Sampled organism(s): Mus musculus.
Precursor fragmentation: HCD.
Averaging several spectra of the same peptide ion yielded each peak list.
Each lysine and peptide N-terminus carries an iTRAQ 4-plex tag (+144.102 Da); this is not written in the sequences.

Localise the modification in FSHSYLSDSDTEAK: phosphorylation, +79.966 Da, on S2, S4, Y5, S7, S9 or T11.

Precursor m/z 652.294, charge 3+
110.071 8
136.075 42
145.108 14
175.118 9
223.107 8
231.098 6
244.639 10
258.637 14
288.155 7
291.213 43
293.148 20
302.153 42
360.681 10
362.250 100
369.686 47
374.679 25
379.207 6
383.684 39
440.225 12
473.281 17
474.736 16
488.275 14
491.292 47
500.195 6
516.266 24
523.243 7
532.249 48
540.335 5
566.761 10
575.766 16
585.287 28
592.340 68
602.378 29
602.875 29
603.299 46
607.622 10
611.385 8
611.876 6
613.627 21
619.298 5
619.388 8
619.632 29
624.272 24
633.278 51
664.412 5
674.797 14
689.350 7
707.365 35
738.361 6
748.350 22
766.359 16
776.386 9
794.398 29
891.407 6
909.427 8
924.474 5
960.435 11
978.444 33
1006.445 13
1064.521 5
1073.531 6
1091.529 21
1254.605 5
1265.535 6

Looking at b5^2 at 383.684, b6^2 at 440.225 and b5 at 766.359, the match is with S7, not with Y5. Localization to S7 is in line with y6 at 794.398 and y7 at 909.427; localization to S9 is not. The observation of b4^2 at 302.153, b5^2 at 383.684 and b4 at 603.299 is consistent with S7 and inconsistent with S4. The modification is located at S7, i.e. FSHSYLS[Phospho]DSDTEAK.

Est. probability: 0.99
Assigned peaks: 291.213 (y1) | 362.250 (y2) | 491.292 (y3) | 592.340 (y4) | 707.365 (y5) | 794.398 (y6) | 909.427 (y7) | 379.207 (b2) | 516.266 (b3) | 258.637 (b3^2) | 603.299 (b4) | 302.153 (b4^2) | 766.359 (b5) | 383.684 (b5^2) | 440.225 (b6^2) | 473.281 (y3-H2O) | 689.350 (y5-H2O) | 776.386 (y6-H2O) | 891.407 (y7-H2O) | 978.444 (y8-H3PO4) | 1091.529 (y9-H3PO4) | 585.287 (b4-H2O) | 293.148 (b4-H2O^2) | 748.350 (b5-H2O) | 374.679 (b5-H2O^2) | 474.736 (b7-H3PO4^2) | 532.249 (b8-H3PO4^2) | 575.766 (b9-H3PO4^2) | 633.278 (b10-H3PO4^2) | 488.275 (a3) | 738.361 (a5) | 619.632 (p-H3PO4^3) | 231.098 (int. TE) | 110.071 (immonium H) | 136.075 (immonium Y) | 145.108 (cleaved tag)